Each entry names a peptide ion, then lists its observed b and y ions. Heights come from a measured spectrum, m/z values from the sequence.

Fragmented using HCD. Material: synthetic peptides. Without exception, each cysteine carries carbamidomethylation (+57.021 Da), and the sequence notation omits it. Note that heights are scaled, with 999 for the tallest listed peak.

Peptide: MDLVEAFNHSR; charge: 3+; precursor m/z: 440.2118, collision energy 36
175.119	240	y1
200.109	60	y3^2
247.075	430	b2
257.130	70	y4^2
262.151	260	y2
330.664	110	y5^2
360.159	70	b3
366.183	150	y6^2
399.210	290	y3
430.704	90	y7^2
480.238	30	y8^2
513.253	450	y4
660.321	500	y5
731.358	839	y6
860.401	999	y7
959.469	230	y8

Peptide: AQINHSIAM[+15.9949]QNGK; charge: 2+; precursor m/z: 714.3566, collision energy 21
200.103	599	b2
318.177	223	y3
446.236	259	y4
558.267	411	y10^2
564.289	635	b5
593.271	306	y5
614.809	999	y11^2
651.321	259	b6
664.308	611	y6
764.405	635	b7
777.392	388	y7
835.442	376	b8
864.424	823	y8
982.477	270	b9
1001.483	552	y9
1115.526	552	y10
1224.579	282	b11
1228.610	364	y11
1281.600	188	b12

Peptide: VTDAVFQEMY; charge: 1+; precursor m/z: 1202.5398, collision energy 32
182.081	130	y1
201.123	90	b2
313.122	80	y2
316.150	300	b3
387.187	999	b4
442.164	20	y3
486.256	250	b5
633.324	70	b6
761.383	40	b7
890.425	60	b8

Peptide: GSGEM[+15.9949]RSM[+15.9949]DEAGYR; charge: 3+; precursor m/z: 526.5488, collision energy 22
145.061	210	b2
175.119	20	y1
317.634	10	b6^2
331.125	50	b4
355.659	10	y6^2
361.150	10	b7^2
395.204	130	y3
429.177	20	y7^2
434.668	70	b8^2
466.241	230	y4
472.693	30	y8^2
492.181	70	b9^2
550.743	140	y9^2
556.703	120	b10^2
592.221	60	b11^2
595.283	80	y5
624.261	440	y10^2
688.782	160	y11^2
710.310	140	y6
717.293	999	y12^2
721.293	10	b7
857.346	10	y7
944.378	10	y8

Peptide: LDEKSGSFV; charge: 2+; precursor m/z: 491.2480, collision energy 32
118.086	839	y1
229.118	579	b2
265.155	360	y2
358.161	90	b3
359.174	20	b7^2
486.256	70	b4
496.240	90	y5
573.288	80	b5
624.335	350	y6
630.309	60	b6
717.341	420	b7
753.378	669	y7
864.410	200	b8
868.405	999	y8

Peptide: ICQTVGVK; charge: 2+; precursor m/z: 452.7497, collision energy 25
147.113	110	y1
274.122	440	b2
303.203	100	y3
396.208	490	y7^2
402.181	30	b3
402.271	70	y4
503.319	140	y5
631.377	949	y6
791.408	999	y7

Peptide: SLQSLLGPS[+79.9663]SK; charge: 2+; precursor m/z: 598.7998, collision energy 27
147.113	130	y1
201.123	539	b2
234.145	110	y2
329.182	310	b3
416.214	150	b4
498.196	110	y4
498.742	120	y9^2
529.298	100	b5
555.217	999	y5
642.382	70	b6
668.302	639	y6
781.386	200	y7
868.418	739	y8

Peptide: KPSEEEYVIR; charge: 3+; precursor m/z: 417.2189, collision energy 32
157.097	38	b3^2
175.119	645	y1
194.139	25	y3^2
226.155	228	b2
275.671	25	y4^2
286.140	25	b5^2
288.203	885	y2
313.187	38	b3
387.271	999	y3
442.230	152	b4
550.335	670	y4
571.272	329	b5
679.377	114	y5
700.315	392	b6
863.378	114	b7

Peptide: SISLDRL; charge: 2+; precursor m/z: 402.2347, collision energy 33
201.123	130	b2
288.203	130	y2
403.230	90	y3
516.314	80	y4
603.346	999	y5